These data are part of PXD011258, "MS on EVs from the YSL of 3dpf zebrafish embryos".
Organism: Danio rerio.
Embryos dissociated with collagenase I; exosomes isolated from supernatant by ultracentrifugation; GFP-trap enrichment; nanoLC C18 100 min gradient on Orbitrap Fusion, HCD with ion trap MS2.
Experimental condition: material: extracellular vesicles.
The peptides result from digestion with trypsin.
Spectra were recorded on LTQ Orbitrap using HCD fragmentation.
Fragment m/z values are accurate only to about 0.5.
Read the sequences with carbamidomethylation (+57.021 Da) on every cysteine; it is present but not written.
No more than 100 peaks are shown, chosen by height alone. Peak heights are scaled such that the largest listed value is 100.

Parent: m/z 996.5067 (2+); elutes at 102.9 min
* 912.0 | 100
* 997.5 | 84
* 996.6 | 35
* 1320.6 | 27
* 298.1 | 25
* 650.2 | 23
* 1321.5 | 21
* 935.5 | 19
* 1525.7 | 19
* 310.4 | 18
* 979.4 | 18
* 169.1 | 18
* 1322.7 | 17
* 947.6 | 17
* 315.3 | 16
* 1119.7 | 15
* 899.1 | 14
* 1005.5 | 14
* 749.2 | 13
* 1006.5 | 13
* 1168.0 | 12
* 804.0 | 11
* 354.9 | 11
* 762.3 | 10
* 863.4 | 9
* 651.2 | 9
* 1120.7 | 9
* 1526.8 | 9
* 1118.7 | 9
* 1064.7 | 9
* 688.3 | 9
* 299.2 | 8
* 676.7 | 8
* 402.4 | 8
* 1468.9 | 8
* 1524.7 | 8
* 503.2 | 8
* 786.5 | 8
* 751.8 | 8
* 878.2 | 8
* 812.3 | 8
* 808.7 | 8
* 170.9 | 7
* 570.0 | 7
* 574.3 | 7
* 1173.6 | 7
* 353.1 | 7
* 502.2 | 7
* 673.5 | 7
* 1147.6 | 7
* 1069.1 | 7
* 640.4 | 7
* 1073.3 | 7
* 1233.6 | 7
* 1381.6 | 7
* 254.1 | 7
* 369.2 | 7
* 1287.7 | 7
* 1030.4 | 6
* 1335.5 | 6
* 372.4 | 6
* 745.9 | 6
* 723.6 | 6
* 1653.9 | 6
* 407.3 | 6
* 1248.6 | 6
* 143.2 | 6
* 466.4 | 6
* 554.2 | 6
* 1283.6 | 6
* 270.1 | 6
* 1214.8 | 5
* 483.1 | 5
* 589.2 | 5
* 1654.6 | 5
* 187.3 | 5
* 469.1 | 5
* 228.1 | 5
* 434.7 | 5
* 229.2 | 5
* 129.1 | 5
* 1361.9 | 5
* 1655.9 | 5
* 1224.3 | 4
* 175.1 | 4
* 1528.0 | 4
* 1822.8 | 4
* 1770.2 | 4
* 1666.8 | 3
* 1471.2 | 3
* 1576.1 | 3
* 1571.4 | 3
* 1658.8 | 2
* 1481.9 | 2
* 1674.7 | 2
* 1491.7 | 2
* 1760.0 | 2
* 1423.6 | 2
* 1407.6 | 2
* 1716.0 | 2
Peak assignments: 129.1 = y1-H2O+; 143.2 = a2+; 170.9 = b2+; 298.1 = y3-NH3+; 315.3 = y3+; 402.4 = y4+; 503.2 = y5+; 650.2 = y6+; 651.2 = y6+ M+1; 749.2 = y7+; 863.4 = y17++; 1005.5 = y10+; 1118.7 = y11+; 1233.6 = y12+; 1320.6 = y13+; 1321.5 = y13+ M+1; 1524.7 = y15+; 1653.9 = y16+
Putative peptide: VAPAEGFSDLAGQVFTSPAK
Confidence: firm
Other contenders: -
PTMs: none | Elemental formula: C90H138N22O29 | Calculated monoisotopic mass: 1991.0000 Da | Error: -0.6 ppm | Matched intensity: 22% | Bonds covered: 13 of 19 | From protein: Golgi apparatus protein 1 (glg1a, A0A8M1PU45) | Protein positions: 1095-1114 | Organism: Danio rerio